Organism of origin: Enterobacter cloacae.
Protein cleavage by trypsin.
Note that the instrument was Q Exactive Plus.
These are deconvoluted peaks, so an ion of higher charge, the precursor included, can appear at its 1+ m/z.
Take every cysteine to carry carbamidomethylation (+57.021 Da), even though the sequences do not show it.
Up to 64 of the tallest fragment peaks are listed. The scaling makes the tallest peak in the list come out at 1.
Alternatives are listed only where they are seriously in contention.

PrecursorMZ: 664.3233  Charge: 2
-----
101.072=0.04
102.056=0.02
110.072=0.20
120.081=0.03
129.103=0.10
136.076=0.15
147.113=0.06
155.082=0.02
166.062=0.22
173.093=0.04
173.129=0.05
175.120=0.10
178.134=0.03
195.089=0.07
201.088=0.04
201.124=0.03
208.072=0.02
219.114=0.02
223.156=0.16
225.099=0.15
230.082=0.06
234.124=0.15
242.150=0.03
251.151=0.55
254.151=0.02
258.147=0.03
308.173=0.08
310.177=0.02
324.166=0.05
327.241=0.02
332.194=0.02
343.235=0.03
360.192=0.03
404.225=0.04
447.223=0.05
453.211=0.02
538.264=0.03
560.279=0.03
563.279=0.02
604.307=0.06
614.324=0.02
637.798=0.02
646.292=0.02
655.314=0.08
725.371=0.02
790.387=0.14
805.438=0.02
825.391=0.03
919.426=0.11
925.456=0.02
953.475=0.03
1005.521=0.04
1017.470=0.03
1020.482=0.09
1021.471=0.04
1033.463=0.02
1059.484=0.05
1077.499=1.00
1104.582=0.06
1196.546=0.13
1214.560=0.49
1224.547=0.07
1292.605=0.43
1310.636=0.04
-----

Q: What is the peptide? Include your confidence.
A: LHGTEWAETQR
Assignment confidence: near certain, 99%

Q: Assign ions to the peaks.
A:
1077.499: y9
251.151: b2
1214.560: y10
110.072: imm(H)
223.156: a2
790.387: y6
1196.546: y10-18
919.426: y7
175.120: y1
1020.482: y8
308.173: b3
655.314: prec-18^2
195.089: internal HG
604.307: y5
1059.484: y9-18
201.088: internal AE
101.072: imm(Q)
404.225: y3
173.093: internal AE-28
538.264: b5
102.056: imm(E)